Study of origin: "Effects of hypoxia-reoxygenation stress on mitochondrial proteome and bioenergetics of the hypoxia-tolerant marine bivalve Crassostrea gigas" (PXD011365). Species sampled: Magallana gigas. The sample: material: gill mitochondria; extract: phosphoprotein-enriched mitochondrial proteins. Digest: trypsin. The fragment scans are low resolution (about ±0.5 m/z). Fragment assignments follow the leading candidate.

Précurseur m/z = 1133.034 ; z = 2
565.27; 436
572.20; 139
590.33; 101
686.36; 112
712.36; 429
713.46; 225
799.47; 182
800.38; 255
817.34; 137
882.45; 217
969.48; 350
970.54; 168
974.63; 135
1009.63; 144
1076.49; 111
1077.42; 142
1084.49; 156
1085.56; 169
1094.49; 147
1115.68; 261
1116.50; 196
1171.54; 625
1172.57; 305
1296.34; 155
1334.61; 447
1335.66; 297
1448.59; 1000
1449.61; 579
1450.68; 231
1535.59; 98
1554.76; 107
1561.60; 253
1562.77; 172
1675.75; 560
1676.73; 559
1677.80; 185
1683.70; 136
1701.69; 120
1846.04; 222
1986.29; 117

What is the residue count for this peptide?
Its length is 21 residues.

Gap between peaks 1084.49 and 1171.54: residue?
That is a gap of 87.05, so it matches serine (S) (residue mass 87.03).

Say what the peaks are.
y5 (565.27) | y6 +F (712.36) | y8 +GL (882.45) | y9 +S (969.48) | y10 +D (1084.49) | y11 +S (1171.54) | y12 +Y (1334.61) | y13 +N (1448.59) | y14 +I (1561.60) | y15 +N (1675.75) | y17 +GI (1846.04) | y19^2 +AT (1009.63) | b6 (590.33) | b8 +NI (817.34) | b10 +NY (1094.49) | b6-18 (572.20) | b7-18 (686.36) | b8-18 (799.47) | b8-17 (800.38) | b10-18 (1076.49) | b10-17 (1077.42) | b15-18 (1535.59) | b16-17 (1683.70) | y6+i (713.46) | y9+i (970.54) | y11+i (1172.57) | y12+i (1335.66) | y13+i (1449.61) | y14+i (1562.77) | y15+i (1676.73)

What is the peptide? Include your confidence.
C[Carbamidomethyl]SATGININYSDSGLFGYAVR, confident